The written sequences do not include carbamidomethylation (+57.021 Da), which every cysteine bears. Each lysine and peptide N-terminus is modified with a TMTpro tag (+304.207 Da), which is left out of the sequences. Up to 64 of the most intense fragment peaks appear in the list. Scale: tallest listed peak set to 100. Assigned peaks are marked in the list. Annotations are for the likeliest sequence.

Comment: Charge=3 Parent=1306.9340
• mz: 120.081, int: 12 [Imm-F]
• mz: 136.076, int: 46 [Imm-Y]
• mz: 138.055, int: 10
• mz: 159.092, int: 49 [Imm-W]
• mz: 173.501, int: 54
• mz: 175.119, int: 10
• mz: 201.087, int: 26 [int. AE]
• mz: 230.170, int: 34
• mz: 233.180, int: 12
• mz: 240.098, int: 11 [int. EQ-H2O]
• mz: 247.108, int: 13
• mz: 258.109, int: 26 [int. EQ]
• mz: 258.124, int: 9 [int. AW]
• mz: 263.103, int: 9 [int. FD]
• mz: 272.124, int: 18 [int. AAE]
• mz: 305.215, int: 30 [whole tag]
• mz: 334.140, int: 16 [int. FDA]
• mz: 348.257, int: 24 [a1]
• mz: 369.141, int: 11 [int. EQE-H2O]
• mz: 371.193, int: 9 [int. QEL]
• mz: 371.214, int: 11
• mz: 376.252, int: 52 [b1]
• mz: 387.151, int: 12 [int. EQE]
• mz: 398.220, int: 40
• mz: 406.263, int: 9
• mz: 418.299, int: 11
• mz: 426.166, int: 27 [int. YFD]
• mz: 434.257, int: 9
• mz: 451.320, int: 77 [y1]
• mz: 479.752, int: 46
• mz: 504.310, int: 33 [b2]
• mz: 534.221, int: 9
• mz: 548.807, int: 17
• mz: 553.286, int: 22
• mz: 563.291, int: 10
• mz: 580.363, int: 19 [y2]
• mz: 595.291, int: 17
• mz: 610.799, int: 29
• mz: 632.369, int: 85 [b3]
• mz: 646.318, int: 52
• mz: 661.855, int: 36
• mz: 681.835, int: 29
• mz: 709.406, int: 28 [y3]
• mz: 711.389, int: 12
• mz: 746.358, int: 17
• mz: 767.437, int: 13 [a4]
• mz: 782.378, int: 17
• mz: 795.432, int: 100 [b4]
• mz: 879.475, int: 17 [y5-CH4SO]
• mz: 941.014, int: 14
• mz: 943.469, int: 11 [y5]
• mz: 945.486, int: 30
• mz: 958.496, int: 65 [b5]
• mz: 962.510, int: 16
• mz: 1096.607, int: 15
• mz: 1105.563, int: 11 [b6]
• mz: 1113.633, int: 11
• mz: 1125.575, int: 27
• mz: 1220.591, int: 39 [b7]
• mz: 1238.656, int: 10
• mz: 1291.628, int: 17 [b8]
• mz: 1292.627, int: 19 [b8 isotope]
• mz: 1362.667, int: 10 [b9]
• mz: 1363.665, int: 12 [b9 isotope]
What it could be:
* AQQYYFDAAEAEAWMSEQELYM[Oxidation]M[Oxidation]SEEK 0.65
* AQQYYFDAAEAEAWM[Oxidation]SEQELYMM[Oxidation]SEEK 0.30
* AQQYYFDAAEAEAWM[Oxidation]SEQELYM[Oxidation]MSEEK 0.05
Positional isomers that this scan does not fully resolve.
From protein: Spectrin beta chain (Sptbn1, A6JQC5)
Residues: 1594-1620
Organism: Rattus norvegicus

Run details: This one is from Rattus norvegicus. Sample conditions: material: whole brain. Proteolysis: trypsin. Fragmentation was carried out by HCD, with Orbitrap Fusion as the instrument.